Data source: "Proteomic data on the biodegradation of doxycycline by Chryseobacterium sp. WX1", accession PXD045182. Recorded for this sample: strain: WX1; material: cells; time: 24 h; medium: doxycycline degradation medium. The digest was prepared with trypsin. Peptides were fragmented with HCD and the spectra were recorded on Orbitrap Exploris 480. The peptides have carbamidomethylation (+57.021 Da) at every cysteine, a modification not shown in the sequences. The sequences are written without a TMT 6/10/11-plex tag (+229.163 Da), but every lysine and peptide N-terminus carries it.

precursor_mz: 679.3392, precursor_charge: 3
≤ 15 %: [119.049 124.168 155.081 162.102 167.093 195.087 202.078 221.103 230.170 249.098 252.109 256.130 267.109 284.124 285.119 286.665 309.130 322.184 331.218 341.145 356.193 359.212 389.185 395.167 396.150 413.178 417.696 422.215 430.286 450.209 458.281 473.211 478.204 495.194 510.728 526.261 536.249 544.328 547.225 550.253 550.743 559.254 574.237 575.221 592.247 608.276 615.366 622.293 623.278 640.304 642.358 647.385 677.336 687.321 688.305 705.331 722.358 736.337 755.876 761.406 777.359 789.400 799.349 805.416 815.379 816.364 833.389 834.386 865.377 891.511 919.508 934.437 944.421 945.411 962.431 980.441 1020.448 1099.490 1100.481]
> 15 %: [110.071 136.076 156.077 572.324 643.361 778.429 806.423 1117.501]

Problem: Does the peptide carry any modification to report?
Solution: Modifications to report: none.

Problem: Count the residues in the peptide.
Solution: It has 16 residues.

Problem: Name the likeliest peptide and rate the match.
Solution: EVNAYIPGEGHNLQEH (prob. 99%)

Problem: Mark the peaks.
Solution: 643.361 = b4, 136.076 = imm. Y, 806.423 = b5, 572.324 = b3, 156.077 = y1, 1117.501 = y10, 110.071 = imm. H, 778.429 = a5, 615.366 = a4, 919.508 = b6, 559.254 = y10++, 592.247 = internal PGEGHN, 834.386 = y7, 458.281 = b2, 359.212 = b1, 640.304 = y5, 478.204 = internal PGEGH, 1020.448 = y9, 267.109 = y2-H2O, 155.081 = internal PG, 285.119 = y2, 1100.481 = y10-NH3, 945.411 = y8-H2O, 526.261 = y4, 284.124 = internal PGE, 510.728 = y9++, 777.359 = y6, 230.170 = cleaved tag, 891.511 = a6, 1099.490 = y10-H2O, 396.150 = y3-NH3, 550.743 = y10-NH3++, 341.145 = internal PGEG, 195.087 = internal GH, 413.178 = y3, 309.130 = internal GHN, 550.253 = y10-H2O++, 331.218 = a1, 252.109 = internal HN, 622.293 = y5-H2O, 422.215 = internal GHNL, 544.328 = a3, 430.286 = a2, 417.696 = y7++, 623.278 = y5-NH3, 395.167 = y3-H2O, 473.211 = y8-H2O++, 167.093 = internal GH-CO, 389.185 = y6++, 755.876 = b12++, 356.193 = internal NLQ, 789.400 = b5-NH3

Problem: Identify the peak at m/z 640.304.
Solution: The peak at m/z 640.304 is the ion y5, which here means the last 5 residues (NLQEH), charge 1+.

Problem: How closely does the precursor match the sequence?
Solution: The m/z should be 679.3393 in theory, so the error is -0.2 ppm.

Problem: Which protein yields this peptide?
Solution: Small ribosomal subunit protein uS12 (rpsL, A0A0N1KSB0, Chryseobacterium indologenes), residues 62 to 77; it is shared, with other genes numbering 1.